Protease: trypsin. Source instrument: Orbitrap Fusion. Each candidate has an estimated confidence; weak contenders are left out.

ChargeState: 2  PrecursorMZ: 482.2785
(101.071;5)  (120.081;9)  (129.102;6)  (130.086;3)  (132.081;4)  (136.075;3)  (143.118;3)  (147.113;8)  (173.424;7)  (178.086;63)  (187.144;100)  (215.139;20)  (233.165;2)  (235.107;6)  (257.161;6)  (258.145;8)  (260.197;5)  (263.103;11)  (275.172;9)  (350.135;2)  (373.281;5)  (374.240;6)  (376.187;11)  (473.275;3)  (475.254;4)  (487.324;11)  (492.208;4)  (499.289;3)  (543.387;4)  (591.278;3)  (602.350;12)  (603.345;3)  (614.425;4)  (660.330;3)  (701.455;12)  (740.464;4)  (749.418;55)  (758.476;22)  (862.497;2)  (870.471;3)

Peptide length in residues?
Residue count: 8.

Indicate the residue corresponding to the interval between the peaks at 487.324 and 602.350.
The peaks are 115.026 apart, matching aspartate (D) with residue mass 115.027.

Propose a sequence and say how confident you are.
TLFDLVQK
Estimated probability: 99%

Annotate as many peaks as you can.
- a2, 187.144
- y6, 749.418
- b2, 215.139
- y5, 602.350
- int FD, 263.103
- y4, 487.324
- int LFD, 376.187
- y2, 275.172
- imm F, 120.081
- y1, 147.113
- y2-17, 258.145
- int FD-28, 235.107
- y1-18, 129.102
- y3, 374.240
- y2-18, 257.161
- imm Q, 101.071
- int FDLV, 475.254
- y1-17, 130.086
- p-18^2, 473.275
- y7, 862.497